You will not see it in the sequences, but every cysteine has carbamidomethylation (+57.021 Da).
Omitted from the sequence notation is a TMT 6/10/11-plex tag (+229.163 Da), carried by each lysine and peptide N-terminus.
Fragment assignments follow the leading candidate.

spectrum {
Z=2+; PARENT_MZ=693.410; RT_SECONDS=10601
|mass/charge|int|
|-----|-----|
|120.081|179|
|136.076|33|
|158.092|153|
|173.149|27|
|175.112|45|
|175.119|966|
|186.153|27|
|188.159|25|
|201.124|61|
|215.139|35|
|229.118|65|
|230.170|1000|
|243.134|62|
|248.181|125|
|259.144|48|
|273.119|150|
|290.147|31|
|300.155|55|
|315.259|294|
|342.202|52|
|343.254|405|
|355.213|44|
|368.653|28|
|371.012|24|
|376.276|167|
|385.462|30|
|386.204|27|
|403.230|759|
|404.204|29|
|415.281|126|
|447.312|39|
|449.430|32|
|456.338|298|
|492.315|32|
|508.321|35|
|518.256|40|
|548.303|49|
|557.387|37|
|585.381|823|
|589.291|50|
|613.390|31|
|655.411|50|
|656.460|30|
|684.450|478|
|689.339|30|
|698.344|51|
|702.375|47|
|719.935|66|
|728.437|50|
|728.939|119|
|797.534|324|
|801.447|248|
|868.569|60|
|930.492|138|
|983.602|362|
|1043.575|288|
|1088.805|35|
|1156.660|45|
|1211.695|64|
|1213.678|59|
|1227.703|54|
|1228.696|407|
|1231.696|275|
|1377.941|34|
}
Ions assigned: 175.119 is y1, 290.147 is y2, 403.230 is y3, 518.256 is y4, 589.291 is y5, 702.375 is y6, 801.447 is y7, 930.492 is y8, 1043.575 is y9, 343.254 is b1, 456.338 is b2, 585.381 is b3, 684.450 is b4, 797.534 is b5, 868.569 is b6, 983.602 is b7, 158.092 is y1-NH3, 273.119 is y2-NH3, 386.204 is y3-NH3, 315.259 is a1, 557.387 is a3, 201.124 is internal EV-CO, 215.139 is internal LE-CO, 229.118 is internal EV, 243.134 is internal LE, 300.155 is internal LAD, 342.202 is internal LEV, 230.170 is cleaved tag
ID: LLEVLADLDR
Probability correct: 0.90
Next best: none in contention
Modified residues: only the fixed ones
Calculated mass: 1384.8129 Da
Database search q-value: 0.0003
Organism: Homo sapiens
Observed mass: 1384.805 Da

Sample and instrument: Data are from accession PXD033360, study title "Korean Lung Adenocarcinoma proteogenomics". Sample origin: Homo sapiens. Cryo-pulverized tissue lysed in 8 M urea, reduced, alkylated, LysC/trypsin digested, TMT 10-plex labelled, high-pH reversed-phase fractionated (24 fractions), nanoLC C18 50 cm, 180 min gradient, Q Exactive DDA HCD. The sample: material: lung tissue; clinical group: never-smoker lung adenocarcinoma without EGFR or ALK alteration; extract: tryptic peptides, high-pH reversed-phase fraction, global proteome; fraction: 6. The peptides result from digestion with trypsin. The instrument was Q Exactive, and the fragmentation method was HCD.